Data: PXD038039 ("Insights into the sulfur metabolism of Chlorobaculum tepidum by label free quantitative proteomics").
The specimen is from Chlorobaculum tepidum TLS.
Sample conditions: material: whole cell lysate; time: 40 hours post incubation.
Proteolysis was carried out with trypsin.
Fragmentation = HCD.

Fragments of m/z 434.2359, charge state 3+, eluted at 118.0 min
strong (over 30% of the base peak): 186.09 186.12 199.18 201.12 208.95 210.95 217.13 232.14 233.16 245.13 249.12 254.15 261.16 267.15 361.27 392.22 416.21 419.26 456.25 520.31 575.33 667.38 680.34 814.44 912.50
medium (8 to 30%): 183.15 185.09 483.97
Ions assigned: y4 419.26; y5 +T 520.31; y6 +F 667.38; y7 +F 814.44; y8 2+ +P 456.25; b2 +IF 261.16; a2 233.16
Rank 1: IFEPFFTSGKK [near certain]
Modified residues: none
Mass error: -0.3 ppm
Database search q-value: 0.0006
Source protein: histidine kinase (CT1358, Q8KCQ5)
Residues: 357-367